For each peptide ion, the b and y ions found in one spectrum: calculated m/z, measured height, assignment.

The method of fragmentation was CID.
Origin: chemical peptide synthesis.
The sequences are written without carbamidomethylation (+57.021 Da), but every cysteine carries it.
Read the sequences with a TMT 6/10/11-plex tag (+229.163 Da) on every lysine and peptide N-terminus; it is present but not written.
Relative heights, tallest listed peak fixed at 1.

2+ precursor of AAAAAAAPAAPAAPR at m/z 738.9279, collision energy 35
[272.1717, 0.04] (y2), [301.2073, 0.23] (b1), [343.2088, 0.02] (y3), [372.2444, 0.33] (b2), [414.2459, 0.01] (y4), [443.2816, 0.48] (b3), [511.2987, 0.26] (y5), [514.3187, 0.57] (b4),
[582.3358, 0.07] (y6), [585.3558, 0.64] (b5), [653.3729, 0.05] (y7), [656.3929, 0.83] (b6), [727.4300, 0.72] (b7), [750.4257, 1.00] (y8), [821.4628, 0.57] (y9), [824.4828, 0.01] (b8),
[892.4999, 0.61] (y10), [895.5199, 0.10] (b9), [963.5370, 0.57] (y11), [966.5570, 0.22] (b10), [1034.5741, 0.48] (y12), [1105.6113, 0.32] (y13), [1134.6469, 0.02] (b12), [1176.6484, 0.32] (y14),
[1205.6840, 0.06] (b13), [1302.7367, 0.02] (b14)

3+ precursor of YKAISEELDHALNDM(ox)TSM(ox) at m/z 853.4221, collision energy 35
[253.0853, 0.03] (y2), [354.1329, 0.06] (y3), [411.2679, 0.06] (b3^2), [467.8099, 0.15] (b4^2), [501.1683, 0.09] (y4), [511.3260, 0.06] (b5^2), [575.8472, 0.15] (b6^2), [616.1953, 0.09] (y5),
[640.3685, 0.27] (b7^2), [696.9106, 0.27] (b8^2), [704.7896, 0.09] (y12^2), [730.2382, 0.24] (y6), [750.4915, 0.06] (b2), [754.4241, 0.70] (b9^2), [769.3109, 0.33] (y13^2), [812.8269, 0.06] (y14^2),
[821.5286, 0.42] (b3), [822.9535, 0.61] (b10^2), [843.3223, 0.06] (y7), [858.4720, 0.55] (b11^2), [904.8875, 0.03] (y16^2), [914.3594, 0.06] (y8), [915.0141, 0.88] (b12^2), [934.6126, 0.06] (b4),
[972.0356, 0.73] (b13^2), [1021.6447, 0.06] (b5), [1029.5491, 1.00] (b14^2), [1051.4183, 0.09] (y9), [1103.0668, 0.42] (b15^2), [1150.6873, 0.03] (b6), [1153.5906, 0.27] (b16^2), [1166.4452, 0.06] (y10),
[1197.1066, 0.24] (b17^2), [1279.7299, 0.06] (b7), [1507.8408, 0.09] (b9)

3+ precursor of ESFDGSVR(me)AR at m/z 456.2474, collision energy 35
[175.1190, 0.03] (y1), [246.1561, 0.03] (y2), [258.1743, 0.01] (y4^2), [330.2010, 1.00] (y6^2), [359.2128, 0.03] (b1), [387.7145, 0.03] (y7^2), [446.2448, 0.07] (b2), [504.7647, 0.04] (y9^2),
[561.2931, 0.05] (b8^2), [593.3132, 0.04] (b3), [596.8116, 0.04] (b9^2), [659.3947, 0.02] (y6), [708.3402, 0.46] (b4), [765.3616, 0.01] (b5), [852.3937, 0.02] (b6)

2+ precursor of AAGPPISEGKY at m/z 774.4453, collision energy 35
[301.2073, 0.39] (b1), [372.2444, 0.51] (b2), [429.2659, 0.61] (b3), [511.7896, 0.02] (y7^2), [526.3187, 0.08] (b4), [539.3391, 0.08] (y2), [560.3160, 0.38] (y8^2), [596.3605, 0.65] (y3),
[624.3453, 0.02] (y10^2), [683.9084, 1.00] (b10^2), [725.4031, 0.17] (y4), [736.4555, 0.28] (b6), [812.4351, 0.48] (y5), [823.4875, 0.16] (b7), [925.5192, 0.09] (y6), [952.5301, 0.35] (b8),
[1009.5516, 0.07] (b9), [1022.5720, 0.29] (y7), [1119.6248, 0.89] (y8), [1176.6462, 0.85] (y9), [1247.6833, 0.55] (y10)